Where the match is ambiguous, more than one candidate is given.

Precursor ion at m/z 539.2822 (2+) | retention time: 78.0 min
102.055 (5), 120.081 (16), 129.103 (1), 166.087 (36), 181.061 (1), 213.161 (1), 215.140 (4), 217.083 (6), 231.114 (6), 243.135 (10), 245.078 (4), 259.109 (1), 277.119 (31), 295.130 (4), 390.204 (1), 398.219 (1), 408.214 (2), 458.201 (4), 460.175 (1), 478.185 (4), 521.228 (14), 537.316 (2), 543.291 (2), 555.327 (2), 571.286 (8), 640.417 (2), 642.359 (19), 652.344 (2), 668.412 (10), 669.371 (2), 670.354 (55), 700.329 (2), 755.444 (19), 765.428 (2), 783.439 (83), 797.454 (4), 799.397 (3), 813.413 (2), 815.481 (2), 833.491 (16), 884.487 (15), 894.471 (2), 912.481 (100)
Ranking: {"EDGRLVIEF": 0.80, "DEGRLVLEF": 0.10}
The evidence is split between these peptides.
Assigned peaks for the leading candidate:
y1	166.087
y2	295.130
y3	408.214
y7	833.491
b2	245.078
b4	458.201
b5	571.286
b6	670.354
b7	783.439
b8	912.481
y2-H2O	277.119
y3-H2O	390.204
y7-H2O	815.481
b6-H2O	652.344
b7-H2O	765.428
b8-H2O	894.471
a1	102.055
a2	217.083
a5	543.291
a6	642.359
a7	755.444
a8	884.487
internal LV	213.161
internal IE-CO	215.140
internal IE	243.135
immonium F	120.081

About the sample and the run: Material from Homo sapiens was analysed. HLA class I complexes immunoprecipitated with W6/32 antibody, eluted with acetic acid, peptides separated on ProSwift RP-1S into two pooled fractions (even/odd), label-free, Orbitrap Fusion Lumos. Digestion protocol: none (no protease). The mass spectrometer used for acquisition was Orbitrap Fusion Lumos.